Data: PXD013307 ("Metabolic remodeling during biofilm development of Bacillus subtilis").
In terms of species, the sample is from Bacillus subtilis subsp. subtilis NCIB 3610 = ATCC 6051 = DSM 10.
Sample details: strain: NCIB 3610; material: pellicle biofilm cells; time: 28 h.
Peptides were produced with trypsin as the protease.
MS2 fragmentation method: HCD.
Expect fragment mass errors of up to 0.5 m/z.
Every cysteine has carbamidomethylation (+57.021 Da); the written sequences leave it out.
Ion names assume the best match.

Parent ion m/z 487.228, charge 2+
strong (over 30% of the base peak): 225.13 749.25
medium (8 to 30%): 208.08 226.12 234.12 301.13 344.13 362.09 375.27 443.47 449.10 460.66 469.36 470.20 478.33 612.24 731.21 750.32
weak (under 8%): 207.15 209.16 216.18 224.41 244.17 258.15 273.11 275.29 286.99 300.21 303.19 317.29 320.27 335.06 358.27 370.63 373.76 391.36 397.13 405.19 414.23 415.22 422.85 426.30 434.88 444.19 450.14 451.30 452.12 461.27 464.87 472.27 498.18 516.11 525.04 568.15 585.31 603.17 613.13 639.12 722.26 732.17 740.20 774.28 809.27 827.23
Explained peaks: [(234.12, "y2 +SK"), (335.06, "y3 +T"), (449.10, "y4 +N"), (612.24, "y5 +Y"), (749.25, "y6 +H"), (375.27, "y6 2+"), (362.09, "b3 +SHH"), (639.12, "b5 +YN"), (740.20, "b6 +T"), (827.23, "b7 +S"), (731.21, "y6-H2O"), (344.13, "b3-H2O"), (722.26, "b6-H2O"), (809.27, "b7-H2O"), (225.13, "b2 or y4 2+"), (478.33, "p-H2O 2+"), (450.14, "y4 iso1"), (613.13, "y5 iso1"), (750.32, "y6 iso1")]
Match: SHHYNTSK (secure, 99%)
Elemental formula: C41H60N14O14
Matched intensity: 62%
From protein: Uncharacterized oxidoreductase YcsN (ycsN, P42972)
Organism: Bacillus subtilis
Precursor neutral mass: 972.441 Da
Order taken from the database: S1-H2